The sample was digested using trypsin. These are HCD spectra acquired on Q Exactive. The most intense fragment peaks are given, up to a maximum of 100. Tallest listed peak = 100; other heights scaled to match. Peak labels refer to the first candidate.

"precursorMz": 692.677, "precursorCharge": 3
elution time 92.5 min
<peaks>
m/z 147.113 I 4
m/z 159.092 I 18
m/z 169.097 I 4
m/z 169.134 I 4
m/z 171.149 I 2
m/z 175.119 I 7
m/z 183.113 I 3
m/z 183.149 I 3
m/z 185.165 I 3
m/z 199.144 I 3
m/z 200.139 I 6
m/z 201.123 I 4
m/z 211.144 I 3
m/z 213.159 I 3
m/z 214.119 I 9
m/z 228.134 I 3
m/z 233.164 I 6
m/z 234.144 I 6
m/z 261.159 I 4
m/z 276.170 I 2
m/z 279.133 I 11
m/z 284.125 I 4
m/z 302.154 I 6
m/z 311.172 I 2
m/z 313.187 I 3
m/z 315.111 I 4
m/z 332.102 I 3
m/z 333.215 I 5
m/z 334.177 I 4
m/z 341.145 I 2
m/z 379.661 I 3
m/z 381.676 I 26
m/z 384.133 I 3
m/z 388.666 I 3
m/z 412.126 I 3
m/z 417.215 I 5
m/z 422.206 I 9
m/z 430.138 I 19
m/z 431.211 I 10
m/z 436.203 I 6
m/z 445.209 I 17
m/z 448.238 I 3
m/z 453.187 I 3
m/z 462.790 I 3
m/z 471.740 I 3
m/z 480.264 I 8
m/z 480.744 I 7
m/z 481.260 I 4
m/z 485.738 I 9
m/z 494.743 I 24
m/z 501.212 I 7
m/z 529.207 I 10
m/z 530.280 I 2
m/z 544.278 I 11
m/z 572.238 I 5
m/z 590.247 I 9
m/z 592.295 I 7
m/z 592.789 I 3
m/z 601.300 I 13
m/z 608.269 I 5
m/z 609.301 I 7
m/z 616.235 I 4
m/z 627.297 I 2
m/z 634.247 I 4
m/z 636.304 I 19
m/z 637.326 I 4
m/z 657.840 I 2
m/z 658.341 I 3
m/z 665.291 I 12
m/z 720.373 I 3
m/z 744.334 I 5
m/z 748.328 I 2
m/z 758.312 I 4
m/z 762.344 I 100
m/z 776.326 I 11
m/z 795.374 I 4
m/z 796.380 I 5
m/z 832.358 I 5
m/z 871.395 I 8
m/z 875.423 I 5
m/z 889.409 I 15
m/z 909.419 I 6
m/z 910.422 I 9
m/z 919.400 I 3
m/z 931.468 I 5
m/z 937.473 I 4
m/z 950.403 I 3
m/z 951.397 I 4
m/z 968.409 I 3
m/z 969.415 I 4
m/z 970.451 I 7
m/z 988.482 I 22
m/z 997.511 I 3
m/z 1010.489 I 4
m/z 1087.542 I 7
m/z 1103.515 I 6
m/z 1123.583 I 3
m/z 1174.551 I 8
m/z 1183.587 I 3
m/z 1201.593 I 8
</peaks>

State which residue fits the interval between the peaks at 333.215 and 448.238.
The separation is 115.023, consistent with aspartate (D) at residue mass 115.027.

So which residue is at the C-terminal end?
That is lysine (K).

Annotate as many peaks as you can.
147.113 (y1 +K), 234.144 (y2 +S), 333.215 (y3 +V), 448.238 (y4 +D), 608.269 (y5 +C(cam)), 665.291 (y6 +G), 762.344 (y7 +P), 381.676 (y7++), 875.423 (y8 +I), 453.187 (b3 +EWH), 590.247 (b4 +H), 776.326 (b5 +W), 388.666 (b5++), 889.409 (b6 +L), 445.209 (b6++), 988.482 (b7 +V), 494.743 (b7++), 1087.542 (b8 +V), 544.278 (b8++), 1201.593 (b9 +N), 601.300 (b9++), 657.840 (b10++ +I), 431.211 (y4-NH3), 744.334 (y7-H2O), 572.238 (b4-H2O), 758.312 (b5-H2O), 379.661 (b5-H2O++), 871.395 (b6-H2O), 436.203 (b6-H2O++), 485.738 (b7-H2O++), 1183.587 (b9-H2O), 592.295 (b9-H2O++), 592.789 (b9-NH3++), 748.328 (a5), 171.149 (VV-CO internal), 183.149 (IP-CO internal), 185.165 (LV-CO internal), 199.144 (VV internal), 200.139 (NI-CO internal), 211.144 (IP internal), 213.159 (LV internal), 214.119 (VN internal), 228.134 (NI internal), 313.187 (VVN internal), 315.111 (PGC(cam) internal), 430.138 (PGC(cam)D internal), 529.207 (PGC(cam)DV internal), 616.235 (PGC(cam)DVS internal), 159.092 (immonium W), 658.341 (b10++ M+1)

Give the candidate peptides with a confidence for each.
{"EWHHWLVVNIPGC(cam)DVSK": "99%"}

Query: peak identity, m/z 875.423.
The identity of the m/z 875.423 peak is y8: the last 8 residues (IPGCDVSK), charge 1+.

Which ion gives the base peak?
m/z 762.344 is labelled y7, which refers to the last 7 residues (PGCDVSK), charge 1+.

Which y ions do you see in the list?
y1, y2, y3, y4, y5, y6, y7 and y8.

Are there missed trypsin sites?
The peptide contains none.